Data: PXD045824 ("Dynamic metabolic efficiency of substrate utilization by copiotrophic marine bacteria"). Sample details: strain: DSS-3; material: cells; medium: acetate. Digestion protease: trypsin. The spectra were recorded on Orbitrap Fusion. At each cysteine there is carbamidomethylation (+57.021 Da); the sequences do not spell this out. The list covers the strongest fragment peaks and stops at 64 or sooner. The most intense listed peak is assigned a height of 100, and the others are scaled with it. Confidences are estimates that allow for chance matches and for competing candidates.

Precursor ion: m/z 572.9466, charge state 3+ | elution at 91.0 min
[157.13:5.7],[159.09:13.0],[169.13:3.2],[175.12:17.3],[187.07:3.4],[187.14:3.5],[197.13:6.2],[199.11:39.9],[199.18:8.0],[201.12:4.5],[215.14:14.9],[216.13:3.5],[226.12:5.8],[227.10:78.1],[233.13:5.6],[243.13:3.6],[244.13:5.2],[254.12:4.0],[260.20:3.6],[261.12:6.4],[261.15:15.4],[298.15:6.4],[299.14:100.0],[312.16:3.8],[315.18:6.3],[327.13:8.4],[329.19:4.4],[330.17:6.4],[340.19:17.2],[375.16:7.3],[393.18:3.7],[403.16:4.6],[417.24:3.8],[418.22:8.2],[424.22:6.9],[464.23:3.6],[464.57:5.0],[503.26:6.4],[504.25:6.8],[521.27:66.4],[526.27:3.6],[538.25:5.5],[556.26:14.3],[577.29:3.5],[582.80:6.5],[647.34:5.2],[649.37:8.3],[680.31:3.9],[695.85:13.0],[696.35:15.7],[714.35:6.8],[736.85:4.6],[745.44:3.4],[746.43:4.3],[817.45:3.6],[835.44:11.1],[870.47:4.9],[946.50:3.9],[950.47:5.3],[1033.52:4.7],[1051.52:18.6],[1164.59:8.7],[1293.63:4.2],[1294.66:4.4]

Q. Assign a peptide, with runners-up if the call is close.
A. {"YYPEITDWKPYNK": "99%"}

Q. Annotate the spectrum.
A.
* 261.15 = y2
* 424.22 = y3
* 521.27 = y4
* 649.37 = y5
* 835.44 = y6
* 418.22 = y6²⁺
* 950.47 = y7
* 1051.52 = y8
* 526.27 = y8²⁺
* 1164.59 = y9
* 582.80 = y9²⁺
* 695.85 = y11²⁺
* 464.23 = y11³⁺
* 327.13 = b2
* 1293.63 = b10
* 244.13 = y2-NH3
* 503.26 = y4-H2O
* 504.25 = y4-NH3
* 1033.52 = y8-H2O
* 299.14 = a2
* 187.14 = internal-IT-CO
* 197.13 = internal-IT-H2O
* 199.11 = internal-PE-CO
* 215.14 = internal-IT
* 227.10 = internal-PE
* 233.13 = internal-YP-CO
* 243.13 = internal-EI
* 261.12 = internal-YP
* 312.16 = internal-ITD-H2O
* 315.18 = internal-WK
* 330.17 = internal-ITD
* 340.19 = internal-PEI
* 375.16 = internal-PYN
* 403.16 = internal-TDW
* 556.26 = internal-PEITD
* 159.09 = immonium W
* 464.57 = y11³⁺ M+1
* 696.35 = y11²⁺ M+1